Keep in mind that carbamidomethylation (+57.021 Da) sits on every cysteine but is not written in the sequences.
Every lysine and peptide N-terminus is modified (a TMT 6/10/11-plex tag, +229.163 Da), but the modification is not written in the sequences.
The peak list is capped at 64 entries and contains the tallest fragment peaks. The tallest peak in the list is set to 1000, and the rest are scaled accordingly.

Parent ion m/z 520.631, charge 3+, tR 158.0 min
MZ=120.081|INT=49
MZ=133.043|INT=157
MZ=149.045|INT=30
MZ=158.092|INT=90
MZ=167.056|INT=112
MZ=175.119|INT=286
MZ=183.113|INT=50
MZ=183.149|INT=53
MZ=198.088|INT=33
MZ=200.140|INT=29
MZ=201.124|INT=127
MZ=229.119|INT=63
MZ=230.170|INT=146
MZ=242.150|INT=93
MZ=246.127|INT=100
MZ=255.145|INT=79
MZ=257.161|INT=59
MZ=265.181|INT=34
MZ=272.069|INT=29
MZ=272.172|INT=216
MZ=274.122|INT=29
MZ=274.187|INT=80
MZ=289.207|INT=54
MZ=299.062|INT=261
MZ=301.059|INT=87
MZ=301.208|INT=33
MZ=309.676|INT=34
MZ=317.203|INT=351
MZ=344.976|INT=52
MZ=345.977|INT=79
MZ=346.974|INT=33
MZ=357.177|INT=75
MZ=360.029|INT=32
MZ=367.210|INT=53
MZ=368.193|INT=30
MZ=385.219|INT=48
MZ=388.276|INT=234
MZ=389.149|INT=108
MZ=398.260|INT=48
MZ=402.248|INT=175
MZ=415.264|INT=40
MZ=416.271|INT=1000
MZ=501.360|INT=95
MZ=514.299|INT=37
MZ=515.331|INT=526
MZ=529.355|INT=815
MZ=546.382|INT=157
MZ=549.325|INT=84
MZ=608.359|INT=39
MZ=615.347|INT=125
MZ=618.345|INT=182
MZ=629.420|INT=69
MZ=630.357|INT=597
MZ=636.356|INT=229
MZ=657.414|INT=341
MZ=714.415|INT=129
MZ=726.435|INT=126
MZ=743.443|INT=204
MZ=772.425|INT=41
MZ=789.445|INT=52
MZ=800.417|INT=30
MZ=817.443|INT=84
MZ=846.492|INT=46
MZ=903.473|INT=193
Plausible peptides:
  SVLQCLDIQVR, 0.99
Molecular formula: C64[13C]4H119N18[15N]O20S | Calculated monoisotopic mass: 1558.8704 Da | Bonds covered: 10 of 10 | Protein's organism: Homo sapiens | Order not shown by the fragments: none
Assigned peaks:
MZ=120.081|INT=49 ?
MZ=133.043|INT=157 imm. C(cam)
MZ=149.045|INT=30 ?
MZ=158.092|INT=90 y1-NH3
MZ=167.056|INT=112 ?
MZ=175.119|INT=286 y1
MZ=183.113|INT=50 ?
MZ=183.149|INT=53 ?
MZ=198.088|INT=33 ?
MZ=200.140|INT=29 ?
MZ=201.124|INT=127 int. LD-CO
MZ=229.119|INT=63 int. LD
MZ=230.170|INT=146 tag ion
MZ=242.150|INT=93 int. LQ
MZ=246.127|INT=100 int. CL-CO
MZ=255.145|INT=79 ?
MZ=257.161|INT=59 y2-NH3
MZ=265.181|INT=34 ?
MZ=272.069|INT=29 ?
MZ=272.172|INT=216 ?
MZ=274.122|INT=29 int. CL
MZ=274.187|INT=80 y2
MZ=289.207|INT=54 a1
MZ=299.062|INT=261 ?
MZ=301.059|INT=87 ?
MZ=301.208|INT=33 ?
MZ=309.676|INT=34 ?
MZ=317.203|INT=351 b1
MZ=344.976|INT=52 ?
MZ=345.977|INT=79 ?
MZ=346.974|INT=33 ?
MZ=357.177|INT=75 int. DIQ
MZ=360.029|INT=32 ?
MZ=367.210|INT=53 ?
MZ=368.193|INT=30 ?
MZ=385.219|INT=48 y3-NH3
MZ=388.276|INT=234 a2
MZ=389.149|INT=108 int. CLD
MZ=398.260|INT=48 b2-H2O
MZ=402.248|INT=175 y3
MZ=415.264|INT=40 ?
MZ=416.271|INT=1000 b2
MZ=501.360|INT=95 a3
MZ=514.299|INT=37 ?
MZ=515.331|INT=526 y4
MZ=529.355|INT=815 b3
MZ=546.382|INT=157 ?
MZ=549.325|INT=84 ?
MZ=608.359|INT=39 ?
MZ=615.347|INT=125 ?
MZ=618.345|INT=182 ?
MZ=629.420|INT=69 a4
MZ=630.357|INT=597 y5
MZ=636.356|INT=229 ?
MZ=657.414|INT=341 b4
MZ=714.415|INT=129 ?
MZ=726.435|INT=126 ?
MZ=743.443|INT=204 y6
MZ=772.425|INT=41 ?
MZ=789.445|INT=52 a5
MZ=800.417|INT=30 b5-NH3
MZ=817.443|INT=84 b5
MZ=846.492|INT=46 ?
MZ=903.473|INT=193 y7

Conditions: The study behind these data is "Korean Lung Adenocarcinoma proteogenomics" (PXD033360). Origin (species): Homo sapiens. Sample details: material: lung tissue; clinical group: never-smoker lung adenocarcinoma without EGFR or ALK alteration; extract: tryptic peptides, high-pH reversed-phase fraction, global proteome; fraction: 11. For digestion, trypsin was used. Which instrument and fragmentation? Q Exactive and HCD.